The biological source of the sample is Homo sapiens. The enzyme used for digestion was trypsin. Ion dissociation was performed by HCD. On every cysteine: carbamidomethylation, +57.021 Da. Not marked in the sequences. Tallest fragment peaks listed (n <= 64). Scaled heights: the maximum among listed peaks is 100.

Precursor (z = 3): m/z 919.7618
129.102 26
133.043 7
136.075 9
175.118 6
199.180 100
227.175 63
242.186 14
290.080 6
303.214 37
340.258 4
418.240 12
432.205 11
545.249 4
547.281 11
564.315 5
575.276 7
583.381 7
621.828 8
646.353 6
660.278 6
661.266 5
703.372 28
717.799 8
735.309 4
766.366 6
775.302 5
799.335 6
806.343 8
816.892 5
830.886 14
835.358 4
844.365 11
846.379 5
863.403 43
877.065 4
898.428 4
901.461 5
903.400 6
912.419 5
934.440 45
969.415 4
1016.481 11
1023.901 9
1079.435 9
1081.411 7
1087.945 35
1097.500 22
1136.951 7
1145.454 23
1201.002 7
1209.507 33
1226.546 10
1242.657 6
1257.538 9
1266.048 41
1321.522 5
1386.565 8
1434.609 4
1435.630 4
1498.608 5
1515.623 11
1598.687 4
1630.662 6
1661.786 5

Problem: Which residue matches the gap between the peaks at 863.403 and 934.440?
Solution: A gap of 71.037 fits alanine (A), residue mass 71.037.

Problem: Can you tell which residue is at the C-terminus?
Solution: That is lysine (K).

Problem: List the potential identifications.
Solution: {"LIIKDCRLDDECEYACGVEDRK": "very high, 99%"}

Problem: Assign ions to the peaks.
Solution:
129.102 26 y1-H2O
133.043 7 imm(C(cam))
136.075 9 imm(Y)
175.118 6 ?
199.180 100 a2
227.175 63 b2
242.186 14 int IK
290.080 6 int EC
303.214 37 y2
340.258 4 b3
418.240 12 y3
432.205 11 y7^2
545.249 4 int DCRL
547.281 11 y4
564.315 5 b9^2
575.276 7 ?
583.381 7 b5
621.828 8 b10^2
646.353 6 y5
660.278 6 ?
661.266 5 ?
703.372 28 y6
717.799 8 ?
735.309 4 ?
766.366 6 b12^2
775.302 5 ?
799.335 6 ?
806.343 8 ?
816.892 5 ?
830.886 14 b13^2
835.358 4 ?
844.365 11 y20^3
846.379 5 y7-NH3
863.403 43 y7
877.065 4 ?
898.428 4 ?
901.461 5 ?
903.400 6 ?
912.419 5 b14^2
934.440 45 y8
969.415 4 ?
1016.481 11 ?
1023.901 9 ?
1079.435 9 y17-NH3^2
1081.411 7 ?
1087.945 35 y17^2
1097.500 22 y9
1136.951 7 y18-NH3^2
1145.454 23 y18^2
1201.002 7 y19-NH3^2
1209.507 33 y19^2
1226.546 10 y10
1242.657 6 b10
1257.538 9 y20-NH3^2
1266.048 41 y20^2
1321.522 5 ?
1386.565 8 y11
1434.609 4 ?
1435.630 4 ?
1498.608 5 ?
1515.623 11 y12
1598.687 4 ?
1630.662 6 ?
1661.786 5 ?